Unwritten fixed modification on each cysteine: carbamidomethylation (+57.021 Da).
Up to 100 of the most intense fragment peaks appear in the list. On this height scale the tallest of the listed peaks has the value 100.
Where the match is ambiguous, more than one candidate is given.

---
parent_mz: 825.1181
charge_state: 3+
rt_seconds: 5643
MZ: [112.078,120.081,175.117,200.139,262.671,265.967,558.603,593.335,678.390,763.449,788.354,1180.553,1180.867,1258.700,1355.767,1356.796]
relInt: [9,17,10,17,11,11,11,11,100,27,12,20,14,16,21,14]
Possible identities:
1) ESLQM(ox)SLSLLPPDALVGLITFGR (low)
Measured neutral mass: 2472.332 Da
Matched peaks:
- 678.39: y13^2+
- 763.45: y7
- 1355.77: y13
- 120.08: imm F
- 1258.70: y12
- 788.35: b7-NH3
- 593.34: y5
- 175.12: y1

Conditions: The origin of the sample is Homo sapiens. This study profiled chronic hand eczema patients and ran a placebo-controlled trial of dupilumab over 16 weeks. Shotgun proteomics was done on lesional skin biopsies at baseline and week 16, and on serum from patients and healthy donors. Sample conditions: material: skin. The peptides result from digestion with trypsin. Note that the data were acquired on Orbitrap Exploris 480 with HCD fragmentation.